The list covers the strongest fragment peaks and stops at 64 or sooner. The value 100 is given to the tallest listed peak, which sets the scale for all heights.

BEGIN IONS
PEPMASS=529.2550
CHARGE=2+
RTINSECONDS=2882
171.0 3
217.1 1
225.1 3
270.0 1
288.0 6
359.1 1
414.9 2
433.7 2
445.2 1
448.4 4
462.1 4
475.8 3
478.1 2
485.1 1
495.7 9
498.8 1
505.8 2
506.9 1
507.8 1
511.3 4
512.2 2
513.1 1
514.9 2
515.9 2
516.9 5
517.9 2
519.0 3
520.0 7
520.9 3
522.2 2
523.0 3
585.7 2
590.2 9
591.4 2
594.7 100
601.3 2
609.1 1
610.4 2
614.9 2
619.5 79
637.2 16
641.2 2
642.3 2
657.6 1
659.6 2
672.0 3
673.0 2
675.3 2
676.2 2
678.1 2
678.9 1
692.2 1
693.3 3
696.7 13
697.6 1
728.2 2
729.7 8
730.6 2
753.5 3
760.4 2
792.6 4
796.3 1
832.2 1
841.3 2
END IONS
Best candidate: TDLSYLCSR (75%); alternatively something else (25%)
Annotation: 478.1 -> y4, 693.3 -> b6, 728.2 -> y6

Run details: For digestion, trypsin was used. MS2 fragmentation method: CID. MS2 resolution: low (0.5 m/z tolerance).